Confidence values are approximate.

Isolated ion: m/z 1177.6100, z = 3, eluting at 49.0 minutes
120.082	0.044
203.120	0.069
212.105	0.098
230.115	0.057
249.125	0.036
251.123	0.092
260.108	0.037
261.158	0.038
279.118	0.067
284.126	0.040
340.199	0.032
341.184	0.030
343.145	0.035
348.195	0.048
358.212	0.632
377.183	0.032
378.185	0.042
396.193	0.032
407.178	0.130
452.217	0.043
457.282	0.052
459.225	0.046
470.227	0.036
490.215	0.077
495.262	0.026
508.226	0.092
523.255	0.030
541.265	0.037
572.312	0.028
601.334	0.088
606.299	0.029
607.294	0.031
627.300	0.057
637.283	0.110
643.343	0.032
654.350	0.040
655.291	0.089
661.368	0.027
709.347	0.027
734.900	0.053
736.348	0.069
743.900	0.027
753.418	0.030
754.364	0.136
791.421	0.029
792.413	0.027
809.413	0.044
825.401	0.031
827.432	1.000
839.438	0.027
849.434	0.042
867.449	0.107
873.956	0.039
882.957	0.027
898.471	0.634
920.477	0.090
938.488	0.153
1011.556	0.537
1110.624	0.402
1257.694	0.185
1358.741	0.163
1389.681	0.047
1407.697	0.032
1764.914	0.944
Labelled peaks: immonium F (120.082), internal-PN (212.105), internal-QT (230.115), internal-TF (249.125), internal-FM-28 (251.123), internal-MQ (260.108), y2 (261.158), internal-FM (279.118), internal-PEG (284.126), y3-18 (340.199), y3-17 (341.184), internal-TFV (348.195), y3 (358.212), internal-QTF (377.183), internal-FMQ (407.178), y4 (457.282), internal-PEGSV (470.227), internal-FMQT (508.226), y6 (601.334), y14-18(2+) (734.900), y14(2+) (743.900), y8 (827.432), y16-18(2+) (873.956), y16(2+) (882.957), y9 (898.471), y17-17(2+) (938.488), y10 (1011.556), y11 (1110.624), y12 (1257.694), y13 (1358.741), y16 (1764.914)
Suggested sequence: (+42.01)-VQVMGLLSNSGQPERKFMQTFVLAPEGSVPNK
How sure: high, 85%
Other candidates: none
Theoretical neutral mass: 3529.8061 Da; Error: +0.6 ppm; Share of listed intensity explained: 78%; Backbone bonds with an ion: 12 of 31; Source protein: Ras GTPase-activating protein-binding protein 2 (G3BP2, Q9UN86); Protein positions: 92-123; Order taken from the database: V1-K16, F17-M18, P25-E26, G27-S28, N31-K32

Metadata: The sample originates from Homo sapiens. Fragmented by HCD.